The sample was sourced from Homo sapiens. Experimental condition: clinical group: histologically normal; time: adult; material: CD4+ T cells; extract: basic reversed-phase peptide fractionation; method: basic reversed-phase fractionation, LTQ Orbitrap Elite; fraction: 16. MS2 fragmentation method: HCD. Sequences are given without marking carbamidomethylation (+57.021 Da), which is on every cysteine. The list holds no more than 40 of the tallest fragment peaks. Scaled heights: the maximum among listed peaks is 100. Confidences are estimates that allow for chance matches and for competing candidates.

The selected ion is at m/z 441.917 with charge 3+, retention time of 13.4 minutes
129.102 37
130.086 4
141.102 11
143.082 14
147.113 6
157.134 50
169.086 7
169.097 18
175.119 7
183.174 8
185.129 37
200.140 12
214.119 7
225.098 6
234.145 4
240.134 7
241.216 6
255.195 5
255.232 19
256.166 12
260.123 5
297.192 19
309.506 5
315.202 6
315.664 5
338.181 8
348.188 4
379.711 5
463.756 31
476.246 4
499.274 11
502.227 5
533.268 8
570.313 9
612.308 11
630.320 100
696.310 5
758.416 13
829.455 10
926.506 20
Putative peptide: ALAAAPAKPGGAGGSK (secure)
Molecular formula: C57H98N18O18
Theoretical neutral mass: 1322.7306 Da
Explained intensity: 84%
Backbone bonds with an ion: 12 of 15
From protein: Cullin-4A (CUL4A, Q13619)
Observed mass: 1322.729 Da
Order not shown by the fragments: A1-L2, G11-A12
Matched peaks: y1-H2O at 129.102, y1-NH3 at 130.086, internal-AP-CO at 141.102, internal-AA at 143.082, y1 at 147.113, a2 at 157.134, internal-AP at 169.097, b2 at 185.129, internal-AK at 200.140, internal-AAA at 214.119, y2 at 234.145, internal-AAP at 240.134, b3 at 256.166, internal-PAK at 297.192, y8^2 at 315.664, y4 at 348.188, y9^2 at 379.711, y11^2 at 463.756, y6 at 476.246, y12^2 at 499.274, y7 at 533.268, y14^2 at 570.313, y8-H2O at 612.308, y8 at 630.320, y9 at 758.416, y10 at 829.455, y11 at 926.506